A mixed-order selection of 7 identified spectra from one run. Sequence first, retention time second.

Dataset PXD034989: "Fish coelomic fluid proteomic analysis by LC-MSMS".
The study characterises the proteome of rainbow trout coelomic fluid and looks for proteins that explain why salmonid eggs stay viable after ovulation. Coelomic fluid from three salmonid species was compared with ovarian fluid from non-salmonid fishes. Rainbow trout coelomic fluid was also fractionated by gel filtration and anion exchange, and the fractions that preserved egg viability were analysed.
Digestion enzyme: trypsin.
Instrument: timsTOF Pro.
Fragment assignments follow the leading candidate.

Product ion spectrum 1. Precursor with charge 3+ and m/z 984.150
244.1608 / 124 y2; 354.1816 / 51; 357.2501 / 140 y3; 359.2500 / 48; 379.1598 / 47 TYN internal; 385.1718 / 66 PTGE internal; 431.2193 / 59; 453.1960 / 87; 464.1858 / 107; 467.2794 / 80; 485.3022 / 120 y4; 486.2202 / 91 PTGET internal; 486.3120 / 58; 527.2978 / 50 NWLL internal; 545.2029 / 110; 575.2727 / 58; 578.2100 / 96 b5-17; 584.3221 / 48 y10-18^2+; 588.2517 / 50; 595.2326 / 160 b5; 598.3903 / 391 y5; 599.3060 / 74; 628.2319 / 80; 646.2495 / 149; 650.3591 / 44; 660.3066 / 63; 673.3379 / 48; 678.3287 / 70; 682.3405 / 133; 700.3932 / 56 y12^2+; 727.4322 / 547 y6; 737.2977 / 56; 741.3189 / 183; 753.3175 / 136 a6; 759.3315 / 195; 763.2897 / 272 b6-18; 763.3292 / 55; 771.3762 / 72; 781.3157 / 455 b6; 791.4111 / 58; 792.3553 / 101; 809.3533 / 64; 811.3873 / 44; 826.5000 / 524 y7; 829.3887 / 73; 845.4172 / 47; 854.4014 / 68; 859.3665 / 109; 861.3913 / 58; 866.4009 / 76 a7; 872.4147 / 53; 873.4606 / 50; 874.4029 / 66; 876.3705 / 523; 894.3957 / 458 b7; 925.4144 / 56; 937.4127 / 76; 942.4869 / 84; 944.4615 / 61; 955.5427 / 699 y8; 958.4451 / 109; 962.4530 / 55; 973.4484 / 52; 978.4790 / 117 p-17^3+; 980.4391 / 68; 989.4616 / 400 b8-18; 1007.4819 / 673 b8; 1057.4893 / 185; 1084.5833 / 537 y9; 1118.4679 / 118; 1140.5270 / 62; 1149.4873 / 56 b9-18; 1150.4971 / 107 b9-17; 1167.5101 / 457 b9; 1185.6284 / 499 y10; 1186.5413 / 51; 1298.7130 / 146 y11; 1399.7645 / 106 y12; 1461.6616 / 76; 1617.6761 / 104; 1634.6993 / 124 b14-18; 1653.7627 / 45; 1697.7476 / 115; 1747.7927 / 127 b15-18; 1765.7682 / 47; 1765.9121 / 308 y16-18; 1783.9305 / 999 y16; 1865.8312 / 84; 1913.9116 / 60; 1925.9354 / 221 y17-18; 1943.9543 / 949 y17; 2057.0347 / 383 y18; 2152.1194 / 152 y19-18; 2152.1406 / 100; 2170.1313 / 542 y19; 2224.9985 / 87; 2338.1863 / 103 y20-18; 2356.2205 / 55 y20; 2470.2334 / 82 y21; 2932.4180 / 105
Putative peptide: TDTYNWLLC[Carbamidomethyl]PTGETLTEEVELQLPK
Estimated probability: 0.99
RT: 96.4 min

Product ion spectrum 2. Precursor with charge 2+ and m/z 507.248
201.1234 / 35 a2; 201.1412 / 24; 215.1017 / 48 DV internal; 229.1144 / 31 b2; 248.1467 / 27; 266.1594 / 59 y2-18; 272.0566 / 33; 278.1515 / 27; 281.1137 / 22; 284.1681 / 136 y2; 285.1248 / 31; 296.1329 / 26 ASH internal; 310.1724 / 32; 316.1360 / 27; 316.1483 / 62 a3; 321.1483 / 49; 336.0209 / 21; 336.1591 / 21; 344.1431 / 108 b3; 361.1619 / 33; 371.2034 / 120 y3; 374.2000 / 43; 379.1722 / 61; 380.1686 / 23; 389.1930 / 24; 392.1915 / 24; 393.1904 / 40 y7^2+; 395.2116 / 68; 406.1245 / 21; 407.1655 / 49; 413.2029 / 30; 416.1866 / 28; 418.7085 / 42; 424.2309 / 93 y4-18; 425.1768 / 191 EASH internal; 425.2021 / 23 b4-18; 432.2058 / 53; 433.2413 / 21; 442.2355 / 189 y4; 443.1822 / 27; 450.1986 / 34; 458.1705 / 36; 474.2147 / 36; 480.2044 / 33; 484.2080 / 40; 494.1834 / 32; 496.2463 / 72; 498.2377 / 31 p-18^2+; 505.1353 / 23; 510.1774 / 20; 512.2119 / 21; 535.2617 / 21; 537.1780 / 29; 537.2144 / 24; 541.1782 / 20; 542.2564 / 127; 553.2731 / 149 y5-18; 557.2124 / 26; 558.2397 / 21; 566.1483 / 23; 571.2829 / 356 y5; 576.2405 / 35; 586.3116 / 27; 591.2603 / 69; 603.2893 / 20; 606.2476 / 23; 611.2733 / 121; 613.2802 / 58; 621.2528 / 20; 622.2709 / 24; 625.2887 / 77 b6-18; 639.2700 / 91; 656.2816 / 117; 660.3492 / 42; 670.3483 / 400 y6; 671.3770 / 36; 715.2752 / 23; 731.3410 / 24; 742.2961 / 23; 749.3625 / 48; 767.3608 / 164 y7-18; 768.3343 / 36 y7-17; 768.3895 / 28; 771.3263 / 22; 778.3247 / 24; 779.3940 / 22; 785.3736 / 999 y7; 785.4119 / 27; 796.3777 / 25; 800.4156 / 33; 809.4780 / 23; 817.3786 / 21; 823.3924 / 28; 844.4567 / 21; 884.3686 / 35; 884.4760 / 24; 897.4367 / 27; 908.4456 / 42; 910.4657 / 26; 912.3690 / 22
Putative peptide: DIDVEASHK
Estimated probability: 0.99
RT: 1.7 min

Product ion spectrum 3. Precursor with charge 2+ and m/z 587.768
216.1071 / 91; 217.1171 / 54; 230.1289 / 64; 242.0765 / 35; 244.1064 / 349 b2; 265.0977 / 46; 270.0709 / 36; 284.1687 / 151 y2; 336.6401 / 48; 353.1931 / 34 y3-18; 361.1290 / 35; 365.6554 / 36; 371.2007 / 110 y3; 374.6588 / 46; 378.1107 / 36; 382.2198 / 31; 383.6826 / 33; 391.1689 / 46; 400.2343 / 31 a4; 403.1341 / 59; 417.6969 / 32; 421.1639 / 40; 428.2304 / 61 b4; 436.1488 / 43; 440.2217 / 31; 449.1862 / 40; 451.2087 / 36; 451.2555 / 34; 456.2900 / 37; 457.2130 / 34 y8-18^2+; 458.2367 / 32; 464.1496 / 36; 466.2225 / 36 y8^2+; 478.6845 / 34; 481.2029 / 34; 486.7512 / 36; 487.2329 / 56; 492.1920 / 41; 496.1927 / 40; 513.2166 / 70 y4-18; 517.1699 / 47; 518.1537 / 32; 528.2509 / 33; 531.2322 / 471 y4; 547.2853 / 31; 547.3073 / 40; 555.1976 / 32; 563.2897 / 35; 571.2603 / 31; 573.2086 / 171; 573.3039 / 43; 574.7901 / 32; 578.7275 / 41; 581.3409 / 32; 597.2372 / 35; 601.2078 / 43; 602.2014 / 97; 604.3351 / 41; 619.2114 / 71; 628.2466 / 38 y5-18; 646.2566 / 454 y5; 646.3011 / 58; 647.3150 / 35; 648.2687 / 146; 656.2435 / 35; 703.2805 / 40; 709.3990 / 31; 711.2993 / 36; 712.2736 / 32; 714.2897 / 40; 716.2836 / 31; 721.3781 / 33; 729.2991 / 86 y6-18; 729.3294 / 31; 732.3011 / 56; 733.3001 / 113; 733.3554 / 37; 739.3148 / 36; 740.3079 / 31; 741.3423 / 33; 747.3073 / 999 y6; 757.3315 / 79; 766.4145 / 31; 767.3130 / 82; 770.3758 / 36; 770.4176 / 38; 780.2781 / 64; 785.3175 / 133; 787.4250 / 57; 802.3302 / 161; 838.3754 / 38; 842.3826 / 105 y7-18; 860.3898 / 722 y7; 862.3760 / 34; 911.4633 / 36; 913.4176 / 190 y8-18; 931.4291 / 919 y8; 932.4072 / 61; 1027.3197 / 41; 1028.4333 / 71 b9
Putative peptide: GWALTDC[Carbamidomethyl]SHK
Estimated probability: 0.99
RT: 21.0 min

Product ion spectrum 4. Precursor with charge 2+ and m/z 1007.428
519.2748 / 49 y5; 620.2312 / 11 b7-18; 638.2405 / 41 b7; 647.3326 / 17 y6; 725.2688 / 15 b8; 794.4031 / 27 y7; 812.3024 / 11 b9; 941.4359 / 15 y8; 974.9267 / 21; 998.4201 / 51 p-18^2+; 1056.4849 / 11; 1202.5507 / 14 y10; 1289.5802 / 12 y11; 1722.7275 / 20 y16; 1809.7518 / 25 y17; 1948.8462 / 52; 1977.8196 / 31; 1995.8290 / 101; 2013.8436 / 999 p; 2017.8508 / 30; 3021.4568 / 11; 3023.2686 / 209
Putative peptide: FGSSGSDSSFNM[Oxidation]FQSDLGK
Estimated probability: 0.99
RT: 58.9 min

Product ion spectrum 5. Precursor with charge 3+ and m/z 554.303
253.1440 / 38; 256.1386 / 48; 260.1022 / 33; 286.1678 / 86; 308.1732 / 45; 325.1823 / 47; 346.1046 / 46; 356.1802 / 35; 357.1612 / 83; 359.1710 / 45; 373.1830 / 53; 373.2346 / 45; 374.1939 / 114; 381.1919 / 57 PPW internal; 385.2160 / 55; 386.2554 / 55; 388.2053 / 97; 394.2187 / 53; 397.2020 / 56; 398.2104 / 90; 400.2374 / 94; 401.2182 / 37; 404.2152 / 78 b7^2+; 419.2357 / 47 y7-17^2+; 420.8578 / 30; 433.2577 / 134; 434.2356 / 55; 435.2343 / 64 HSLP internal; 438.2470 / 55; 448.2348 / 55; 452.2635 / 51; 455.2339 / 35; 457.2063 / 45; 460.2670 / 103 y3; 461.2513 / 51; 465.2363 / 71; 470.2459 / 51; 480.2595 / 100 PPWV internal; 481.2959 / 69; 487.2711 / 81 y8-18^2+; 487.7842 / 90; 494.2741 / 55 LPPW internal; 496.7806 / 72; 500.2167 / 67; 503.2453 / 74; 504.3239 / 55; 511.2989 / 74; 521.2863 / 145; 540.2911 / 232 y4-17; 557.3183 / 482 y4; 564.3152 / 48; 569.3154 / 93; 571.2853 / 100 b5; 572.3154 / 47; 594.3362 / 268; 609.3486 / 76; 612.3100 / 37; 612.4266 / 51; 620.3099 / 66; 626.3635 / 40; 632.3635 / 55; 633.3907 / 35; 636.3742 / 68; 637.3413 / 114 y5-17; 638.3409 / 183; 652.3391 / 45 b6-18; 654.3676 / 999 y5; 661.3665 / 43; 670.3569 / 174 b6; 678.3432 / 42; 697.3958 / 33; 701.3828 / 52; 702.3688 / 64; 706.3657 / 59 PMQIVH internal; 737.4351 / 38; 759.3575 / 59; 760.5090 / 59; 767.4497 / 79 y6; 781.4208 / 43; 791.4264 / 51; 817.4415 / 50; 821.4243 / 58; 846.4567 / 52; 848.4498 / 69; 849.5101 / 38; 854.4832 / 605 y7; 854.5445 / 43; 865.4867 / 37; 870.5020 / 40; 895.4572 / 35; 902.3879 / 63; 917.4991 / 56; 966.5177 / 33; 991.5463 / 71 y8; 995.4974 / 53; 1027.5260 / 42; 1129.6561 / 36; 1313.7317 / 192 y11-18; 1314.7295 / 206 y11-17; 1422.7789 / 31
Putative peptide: TPMQIVHSLPPWVR
Estimated probability: 0.99
RT: 71.0 min

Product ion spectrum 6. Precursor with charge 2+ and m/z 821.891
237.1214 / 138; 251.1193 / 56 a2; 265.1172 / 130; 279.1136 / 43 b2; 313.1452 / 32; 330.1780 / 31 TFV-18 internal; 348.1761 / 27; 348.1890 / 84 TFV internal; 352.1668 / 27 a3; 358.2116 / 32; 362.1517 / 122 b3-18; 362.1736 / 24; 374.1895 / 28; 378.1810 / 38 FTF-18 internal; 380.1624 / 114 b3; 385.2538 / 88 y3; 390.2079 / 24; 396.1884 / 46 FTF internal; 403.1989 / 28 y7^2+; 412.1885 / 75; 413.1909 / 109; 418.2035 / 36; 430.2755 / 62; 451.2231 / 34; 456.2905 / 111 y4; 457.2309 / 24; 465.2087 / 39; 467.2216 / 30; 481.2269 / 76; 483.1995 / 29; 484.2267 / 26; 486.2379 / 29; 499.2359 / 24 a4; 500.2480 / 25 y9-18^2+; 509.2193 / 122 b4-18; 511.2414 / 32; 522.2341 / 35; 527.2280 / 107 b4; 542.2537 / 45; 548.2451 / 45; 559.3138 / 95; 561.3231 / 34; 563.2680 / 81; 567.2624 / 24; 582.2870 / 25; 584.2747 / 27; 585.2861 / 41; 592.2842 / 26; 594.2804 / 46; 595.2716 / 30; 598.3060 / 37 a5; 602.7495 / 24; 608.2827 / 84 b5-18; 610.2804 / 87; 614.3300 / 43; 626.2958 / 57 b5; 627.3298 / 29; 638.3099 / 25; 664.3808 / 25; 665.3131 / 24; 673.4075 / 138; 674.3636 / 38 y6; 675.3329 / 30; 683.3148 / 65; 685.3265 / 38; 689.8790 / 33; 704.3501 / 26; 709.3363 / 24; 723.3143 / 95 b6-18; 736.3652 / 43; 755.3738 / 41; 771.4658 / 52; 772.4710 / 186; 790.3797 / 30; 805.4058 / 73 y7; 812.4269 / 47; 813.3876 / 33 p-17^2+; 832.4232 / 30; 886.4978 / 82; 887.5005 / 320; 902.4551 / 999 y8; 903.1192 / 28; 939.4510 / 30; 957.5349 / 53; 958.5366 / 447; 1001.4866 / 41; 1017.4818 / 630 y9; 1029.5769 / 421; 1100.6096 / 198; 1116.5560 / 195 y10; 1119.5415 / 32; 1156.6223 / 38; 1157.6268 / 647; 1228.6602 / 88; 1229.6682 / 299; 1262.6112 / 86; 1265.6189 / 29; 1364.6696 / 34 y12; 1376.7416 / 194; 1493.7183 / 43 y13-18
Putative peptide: MFTFVDPMSMAPLR
Estimated probability: 0.99
RT: 91.1 min

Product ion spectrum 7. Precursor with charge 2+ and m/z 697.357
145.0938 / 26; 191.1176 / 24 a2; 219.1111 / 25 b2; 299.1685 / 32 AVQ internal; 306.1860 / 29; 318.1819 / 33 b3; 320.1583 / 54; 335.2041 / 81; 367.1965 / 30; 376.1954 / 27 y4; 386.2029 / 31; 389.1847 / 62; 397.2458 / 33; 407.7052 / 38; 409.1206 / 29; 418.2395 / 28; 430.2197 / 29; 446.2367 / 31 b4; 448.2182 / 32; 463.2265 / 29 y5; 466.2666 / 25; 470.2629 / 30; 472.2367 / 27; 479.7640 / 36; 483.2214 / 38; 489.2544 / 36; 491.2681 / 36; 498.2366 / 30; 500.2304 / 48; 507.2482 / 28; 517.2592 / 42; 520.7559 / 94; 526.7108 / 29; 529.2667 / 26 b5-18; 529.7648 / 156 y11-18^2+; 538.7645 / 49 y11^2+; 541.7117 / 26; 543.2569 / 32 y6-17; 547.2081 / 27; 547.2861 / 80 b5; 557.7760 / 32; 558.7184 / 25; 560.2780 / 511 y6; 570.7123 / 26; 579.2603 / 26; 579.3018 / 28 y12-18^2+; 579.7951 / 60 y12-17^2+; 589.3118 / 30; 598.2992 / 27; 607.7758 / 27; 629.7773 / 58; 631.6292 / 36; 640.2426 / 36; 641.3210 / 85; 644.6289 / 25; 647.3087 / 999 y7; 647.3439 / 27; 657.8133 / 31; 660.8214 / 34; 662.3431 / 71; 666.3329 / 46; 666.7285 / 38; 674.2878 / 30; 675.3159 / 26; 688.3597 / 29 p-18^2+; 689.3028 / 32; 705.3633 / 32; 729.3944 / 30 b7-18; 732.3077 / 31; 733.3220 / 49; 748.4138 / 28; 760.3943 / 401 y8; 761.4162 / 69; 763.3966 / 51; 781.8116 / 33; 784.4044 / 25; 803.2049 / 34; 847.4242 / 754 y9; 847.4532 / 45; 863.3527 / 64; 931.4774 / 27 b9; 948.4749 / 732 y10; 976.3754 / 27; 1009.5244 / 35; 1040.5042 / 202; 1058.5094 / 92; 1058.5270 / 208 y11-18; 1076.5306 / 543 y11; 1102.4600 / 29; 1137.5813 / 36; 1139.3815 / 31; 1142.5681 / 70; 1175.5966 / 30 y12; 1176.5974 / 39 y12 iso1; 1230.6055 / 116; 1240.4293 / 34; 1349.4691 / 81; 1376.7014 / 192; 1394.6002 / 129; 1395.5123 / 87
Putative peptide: FAVQTSISPSSGGR
Estimated probability: 0.99
RT: 38.9 min